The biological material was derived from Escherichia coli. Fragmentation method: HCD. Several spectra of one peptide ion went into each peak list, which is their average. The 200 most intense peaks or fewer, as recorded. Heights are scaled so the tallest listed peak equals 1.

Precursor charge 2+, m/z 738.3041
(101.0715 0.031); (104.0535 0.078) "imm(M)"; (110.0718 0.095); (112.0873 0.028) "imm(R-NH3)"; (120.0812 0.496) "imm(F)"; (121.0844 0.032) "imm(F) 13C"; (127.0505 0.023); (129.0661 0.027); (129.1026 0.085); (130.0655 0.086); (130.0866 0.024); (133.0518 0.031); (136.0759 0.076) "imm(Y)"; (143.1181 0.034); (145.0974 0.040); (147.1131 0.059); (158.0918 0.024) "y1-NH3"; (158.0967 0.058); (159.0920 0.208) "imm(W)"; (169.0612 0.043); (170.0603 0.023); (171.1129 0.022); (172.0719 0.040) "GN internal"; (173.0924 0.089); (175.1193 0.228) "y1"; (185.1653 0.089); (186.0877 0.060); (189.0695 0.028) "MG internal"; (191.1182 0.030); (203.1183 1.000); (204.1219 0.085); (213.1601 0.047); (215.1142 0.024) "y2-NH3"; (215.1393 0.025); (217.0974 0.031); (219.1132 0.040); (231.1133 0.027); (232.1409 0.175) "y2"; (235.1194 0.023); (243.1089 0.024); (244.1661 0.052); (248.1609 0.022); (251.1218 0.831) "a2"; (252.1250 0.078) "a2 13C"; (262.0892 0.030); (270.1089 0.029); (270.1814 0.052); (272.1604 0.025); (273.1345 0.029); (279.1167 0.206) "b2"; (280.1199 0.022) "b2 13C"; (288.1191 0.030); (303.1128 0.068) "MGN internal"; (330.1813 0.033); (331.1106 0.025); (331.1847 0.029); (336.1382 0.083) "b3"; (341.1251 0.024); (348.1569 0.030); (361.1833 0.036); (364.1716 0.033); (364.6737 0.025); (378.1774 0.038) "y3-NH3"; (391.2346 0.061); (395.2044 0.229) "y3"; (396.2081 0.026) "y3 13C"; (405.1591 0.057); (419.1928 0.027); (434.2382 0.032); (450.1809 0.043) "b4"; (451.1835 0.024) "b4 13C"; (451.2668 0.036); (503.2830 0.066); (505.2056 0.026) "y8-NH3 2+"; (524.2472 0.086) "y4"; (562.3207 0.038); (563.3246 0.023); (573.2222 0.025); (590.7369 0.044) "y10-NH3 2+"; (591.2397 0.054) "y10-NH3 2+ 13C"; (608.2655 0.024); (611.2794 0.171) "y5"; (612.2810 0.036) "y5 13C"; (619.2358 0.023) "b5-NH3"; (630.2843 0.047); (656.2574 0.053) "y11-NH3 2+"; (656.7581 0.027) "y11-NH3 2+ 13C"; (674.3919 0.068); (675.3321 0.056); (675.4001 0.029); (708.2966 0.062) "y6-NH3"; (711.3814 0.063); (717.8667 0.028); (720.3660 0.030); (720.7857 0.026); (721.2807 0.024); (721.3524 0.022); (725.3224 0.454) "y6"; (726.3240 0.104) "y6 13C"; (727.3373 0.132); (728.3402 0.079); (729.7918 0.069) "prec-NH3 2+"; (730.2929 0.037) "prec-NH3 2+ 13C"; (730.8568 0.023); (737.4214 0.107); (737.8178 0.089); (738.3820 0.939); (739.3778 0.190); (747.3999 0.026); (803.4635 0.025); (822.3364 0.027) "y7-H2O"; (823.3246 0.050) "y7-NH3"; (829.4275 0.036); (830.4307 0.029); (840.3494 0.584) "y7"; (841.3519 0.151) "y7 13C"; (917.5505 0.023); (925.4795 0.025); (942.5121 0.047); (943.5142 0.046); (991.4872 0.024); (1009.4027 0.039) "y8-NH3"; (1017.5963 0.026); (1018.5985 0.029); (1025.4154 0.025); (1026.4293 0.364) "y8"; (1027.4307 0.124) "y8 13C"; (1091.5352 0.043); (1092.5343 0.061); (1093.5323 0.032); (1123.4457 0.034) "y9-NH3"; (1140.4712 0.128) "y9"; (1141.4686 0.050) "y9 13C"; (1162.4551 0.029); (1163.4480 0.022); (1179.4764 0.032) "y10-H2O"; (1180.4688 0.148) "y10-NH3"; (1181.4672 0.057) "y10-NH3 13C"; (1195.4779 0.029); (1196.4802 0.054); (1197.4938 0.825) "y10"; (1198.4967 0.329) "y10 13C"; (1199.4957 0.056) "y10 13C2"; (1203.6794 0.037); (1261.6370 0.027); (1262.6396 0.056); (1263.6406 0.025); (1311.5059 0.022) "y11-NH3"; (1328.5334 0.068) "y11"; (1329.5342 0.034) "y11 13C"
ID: FMGNWDNSEYGR (confidence 99%)
Mods: none | Chemical formula: C64H86N18O21S | Calculated mass: 1474.5936 Da | Explained intensity: 56% | Bonds covered: 11 of 11 | Residues whose order the peaks leave open: none